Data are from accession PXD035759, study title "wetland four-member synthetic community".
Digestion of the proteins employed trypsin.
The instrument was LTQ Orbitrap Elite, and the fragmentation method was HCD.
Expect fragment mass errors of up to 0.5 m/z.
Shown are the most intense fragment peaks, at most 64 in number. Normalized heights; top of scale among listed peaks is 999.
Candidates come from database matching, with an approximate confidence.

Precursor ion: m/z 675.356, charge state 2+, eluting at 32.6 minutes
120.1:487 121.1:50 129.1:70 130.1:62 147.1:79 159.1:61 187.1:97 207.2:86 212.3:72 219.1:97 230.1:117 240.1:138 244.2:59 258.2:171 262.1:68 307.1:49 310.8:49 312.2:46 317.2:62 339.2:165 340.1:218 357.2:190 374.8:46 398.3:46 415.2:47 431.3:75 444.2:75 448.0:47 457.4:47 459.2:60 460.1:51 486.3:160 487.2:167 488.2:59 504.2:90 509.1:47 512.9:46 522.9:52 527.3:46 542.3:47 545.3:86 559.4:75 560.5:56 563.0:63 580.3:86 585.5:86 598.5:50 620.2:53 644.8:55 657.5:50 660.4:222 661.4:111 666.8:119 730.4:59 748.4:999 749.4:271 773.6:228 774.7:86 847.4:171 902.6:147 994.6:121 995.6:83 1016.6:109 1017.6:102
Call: VSFNEITQNAVK
Confidence in the match: high, 99%
Could also be: none in contention
Formula: C59H96N16O20
Monoisotopic mass: 1348.6987 Da
Protein's organism: Ruminiclostridium cellulolyticum
Measured neutral mass: 1348.697 Da
Peak annotations: 120.1: Imm-F | 129.1: y1-H2O | 147.1: y1 | 159.1: a2 | 187.1: b2 | 542.3: y5-NH3 | 559.4: y5 | 660.4: y6 | 661.4: y6 isotope | 773.6: y7 | 774.7: y7 isotope | 902.6: y8 | 1016.6: y9